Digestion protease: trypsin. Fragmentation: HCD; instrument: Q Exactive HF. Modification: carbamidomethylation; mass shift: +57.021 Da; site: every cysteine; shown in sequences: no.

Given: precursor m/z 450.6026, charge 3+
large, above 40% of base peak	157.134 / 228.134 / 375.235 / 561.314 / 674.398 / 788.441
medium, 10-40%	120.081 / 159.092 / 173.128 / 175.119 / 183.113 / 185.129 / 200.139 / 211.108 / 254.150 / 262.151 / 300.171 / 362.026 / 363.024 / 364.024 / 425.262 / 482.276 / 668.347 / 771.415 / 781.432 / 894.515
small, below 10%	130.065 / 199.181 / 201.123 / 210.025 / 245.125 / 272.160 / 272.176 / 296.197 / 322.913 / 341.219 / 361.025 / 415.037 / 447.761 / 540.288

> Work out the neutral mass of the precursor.
With 1.00728 as the proton mass, (m/z − 1.00728) × 3 = 1348.786 Da.

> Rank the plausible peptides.
1. ALASILLQDHIR (prob. 0.98)

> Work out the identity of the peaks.
157.134: a2+
175.119: y1+
185.129: b2+
254.150: internal LAS-H2O
272.160: internal LAS
425.262: y3+
447.761: y7++
540.288: y4+
668.347: y5+
781.432: y6+
894.515: y7+